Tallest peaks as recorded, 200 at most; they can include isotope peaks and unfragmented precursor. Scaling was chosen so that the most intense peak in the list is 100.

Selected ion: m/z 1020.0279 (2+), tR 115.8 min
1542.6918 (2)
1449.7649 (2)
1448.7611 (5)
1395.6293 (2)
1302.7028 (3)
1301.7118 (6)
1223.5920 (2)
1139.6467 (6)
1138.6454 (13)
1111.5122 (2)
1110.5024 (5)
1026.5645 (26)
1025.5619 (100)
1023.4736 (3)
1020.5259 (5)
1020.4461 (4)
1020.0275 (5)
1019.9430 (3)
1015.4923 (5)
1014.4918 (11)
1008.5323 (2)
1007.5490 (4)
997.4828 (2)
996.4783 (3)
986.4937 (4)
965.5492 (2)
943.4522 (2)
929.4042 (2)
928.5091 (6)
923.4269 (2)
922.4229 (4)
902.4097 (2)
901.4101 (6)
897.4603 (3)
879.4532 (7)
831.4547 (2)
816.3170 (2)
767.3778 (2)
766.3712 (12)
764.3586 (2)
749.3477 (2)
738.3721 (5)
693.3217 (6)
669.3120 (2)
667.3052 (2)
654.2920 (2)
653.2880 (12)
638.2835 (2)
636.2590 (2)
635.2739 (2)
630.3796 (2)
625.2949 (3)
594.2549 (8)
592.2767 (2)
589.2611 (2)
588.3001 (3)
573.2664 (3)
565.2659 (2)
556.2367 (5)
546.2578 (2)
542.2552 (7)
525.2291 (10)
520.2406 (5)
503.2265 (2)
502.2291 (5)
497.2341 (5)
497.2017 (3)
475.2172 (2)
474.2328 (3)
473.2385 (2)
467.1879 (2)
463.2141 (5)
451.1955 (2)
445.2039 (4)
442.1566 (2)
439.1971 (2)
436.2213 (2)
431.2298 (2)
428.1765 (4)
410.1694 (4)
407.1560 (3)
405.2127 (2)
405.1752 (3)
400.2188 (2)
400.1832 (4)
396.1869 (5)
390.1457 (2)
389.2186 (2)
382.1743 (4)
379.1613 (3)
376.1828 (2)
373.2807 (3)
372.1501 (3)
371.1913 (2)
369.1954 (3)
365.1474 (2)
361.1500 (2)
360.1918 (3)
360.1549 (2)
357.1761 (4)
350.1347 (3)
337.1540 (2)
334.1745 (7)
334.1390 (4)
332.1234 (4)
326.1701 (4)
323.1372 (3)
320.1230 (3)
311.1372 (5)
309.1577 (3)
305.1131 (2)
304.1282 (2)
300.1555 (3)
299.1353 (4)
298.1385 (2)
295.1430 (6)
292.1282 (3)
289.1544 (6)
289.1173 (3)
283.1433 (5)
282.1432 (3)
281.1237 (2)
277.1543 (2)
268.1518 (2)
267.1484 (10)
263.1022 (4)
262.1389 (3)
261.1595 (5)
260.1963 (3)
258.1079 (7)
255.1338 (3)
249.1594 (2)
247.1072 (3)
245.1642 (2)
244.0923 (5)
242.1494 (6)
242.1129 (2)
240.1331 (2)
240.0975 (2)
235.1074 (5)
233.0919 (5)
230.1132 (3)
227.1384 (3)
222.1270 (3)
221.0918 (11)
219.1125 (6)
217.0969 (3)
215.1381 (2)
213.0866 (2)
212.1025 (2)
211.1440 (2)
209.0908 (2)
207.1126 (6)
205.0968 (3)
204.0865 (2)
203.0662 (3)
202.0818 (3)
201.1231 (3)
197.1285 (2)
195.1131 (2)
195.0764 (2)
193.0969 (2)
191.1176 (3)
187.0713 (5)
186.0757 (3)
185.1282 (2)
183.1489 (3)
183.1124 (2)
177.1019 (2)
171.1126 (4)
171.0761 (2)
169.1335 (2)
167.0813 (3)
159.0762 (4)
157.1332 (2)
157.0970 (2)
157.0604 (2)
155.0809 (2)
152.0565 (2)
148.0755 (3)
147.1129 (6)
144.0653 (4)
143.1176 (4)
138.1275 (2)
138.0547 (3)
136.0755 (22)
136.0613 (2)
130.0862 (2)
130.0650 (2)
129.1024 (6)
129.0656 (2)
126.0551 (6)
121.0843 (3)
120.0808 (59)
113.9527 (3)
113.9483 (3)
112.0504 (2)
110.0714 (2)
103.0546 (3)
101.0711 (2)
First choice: YGLADAFYLPPSNEQILK
P(correct): 0.99
Mods: none; Calculated monoisotopic mass: 2038.0411 Da; Share of listed intensity explained: 57%; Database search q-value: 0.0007; Neutral mass: 2038.041 Da
Peaks accounted for: Imm-Q (101.0711), Imm-F (120.0808), Imm-F isotope (121.0843), y1-H2O (129.1024), y1-NH3 (130.0862), Imm-Y (136.0755), internal GL-CO (143.1176), y1 (147.1129), internal LA-CO (157.1332), internal AD-CO (159.0762), internal GL (171.1126), internal LP-CO (183.1489), internal LA (185.1282), internal AD (187.0713), internal AF-CO (191.1176), a2 (193.0969), internal PP (195.1131), internal SN (202.0818), internal LP (211.1440), internal AF (219.1125), b2 (221.0918), internal EQ-CO (230.1132), internal EQ-H2O (240.0975), internal QI (242.1494), internal NE (244.0923), internal YL-CO (249.1594), internal EQ (258.1079), y2 (260.1963), internal YL (277.1543), internal PSN-H2O (281.1237), internal PPS (282.1432), internal FY-CO (283.1433), internal PSN (299.1353), internal LAD (300.1555), internal FY (311.1372), internal DAF (334.1390), b3 (334.1745), internal GLAD (357.1761), internal EQI (371.1913), internal NEQ (372.1501), y3 (373.2807), internal AFY (382.1743), internal PPSN (396.1869), internal ADAF (405.1752), b4 (405.2127), internal PSNE (428.1765), internal DAFY (497.2017), b5-H2O (502.2291), b5 (520.2406), internal PPSNE (525.2291), internal PSNEQ (556.2367), b6-H2O (573.2664), y5 (630.3796), internal PPSNEQ (653.2880), internal PPSNEQ isotope (654.2920), y7 (831.4547), b8 (901.4101), b8 isotope (902.4097), y8 (928.5091), a9 (986.4937), b9-H2O (996.4783), b9-H2O isotope (997.4828), y9-H2O (1007.5490), y9-NH3 (1008.5323), b9 (1014.4918), b9 isotope (1015.4923), precursor++ (1020.0275), precursor++ isotope (1020.5259), y9 (1025.5619), y9 isotope (1026.5645), y10 (1138.6454), y10 isotope (1139.6467), y11 (1301.7118)

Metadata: Sample source (organism): Brugia malayi. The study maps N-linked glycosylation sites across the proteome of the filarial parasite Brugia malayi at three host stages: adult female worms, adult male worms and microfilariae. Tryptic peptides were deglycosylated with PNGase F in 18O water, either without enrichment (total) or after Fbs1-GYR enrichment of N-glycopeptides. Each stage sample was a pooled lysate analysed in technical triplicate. Experimental condition: material: microfilariae; time: microfilariae; treatment: PNGase F deglycosylation in 18O water; extract: total tryptic peptides (no enrichment). Proteins were digested with trypsin. Spectra from Q Exactive, fragmentation method HCD.